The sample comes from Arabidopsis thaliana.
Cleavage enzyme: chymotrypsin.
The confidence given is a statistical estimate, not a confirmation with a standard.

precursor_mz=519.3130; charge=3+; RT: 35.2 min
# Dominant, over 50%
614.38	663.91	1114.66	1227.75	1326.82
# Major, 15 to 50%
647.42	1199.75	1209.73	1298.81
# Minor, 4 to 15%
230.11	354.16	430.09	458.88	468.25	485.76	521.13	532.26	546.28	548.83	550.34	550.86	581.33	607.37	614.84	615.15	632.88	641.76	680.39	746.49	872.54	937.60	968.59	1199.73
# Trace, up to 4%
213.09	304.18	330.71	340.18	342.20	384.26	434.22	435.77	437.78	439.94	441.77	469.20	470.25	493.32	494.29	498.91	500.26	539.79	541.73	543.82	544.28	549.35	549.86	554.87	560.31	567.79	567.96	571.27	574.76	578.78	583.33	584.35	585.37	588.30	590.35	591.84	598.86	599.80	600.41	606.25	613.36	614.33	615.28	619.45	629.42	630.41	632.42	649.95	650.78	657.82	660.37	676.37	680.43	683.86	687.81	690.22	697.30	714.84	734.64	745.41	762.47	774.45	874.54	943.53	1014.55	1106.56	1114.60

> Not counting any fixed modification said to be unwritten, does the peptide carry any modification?
Negative.

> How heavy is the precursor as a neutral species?
That works out to 1554.917 Da: (m/z − 1.00728) × 3.

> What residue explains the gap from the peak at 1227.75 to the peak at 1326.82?
The separation is 99.07, consistent with valine (V) at residue mass 99.07.

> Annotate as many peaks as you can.
y2 at 230.11 | b5 at 647.42 | b7 at 872.54 | b8²⁺ at 493.32 | b9 at 1114.66 | b10 at 1227.75 | b10²⁺ at 614.38 | b11 at 1326.82 | b11²⁺ at 663.91 | y2-NH3 at 213.09 | b5-H2O at 629.42 | b8-NH3 at 968.59 | b9-H2O²⁺ at 548.83 | b10-H2O at 1209.73 | a10 at 1199.75 | internal EIV at 342.20 | internal PQLE at 468.25 | internal PQLEI at 581.33 | internal PQLEIV at 680.39

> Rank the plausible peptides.
KKYKVPQLEIVPN
Confidence: 99%

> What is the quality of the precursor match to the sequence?
Calculation gives m/z 519.3117, hence an error of +2.4 ppm.

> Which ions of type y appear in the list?
y2.

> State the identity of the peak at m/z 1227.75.
Identity of m/z 1227.75: b10 - the first 10 residues (KKYKVPQLEI), charge 1+.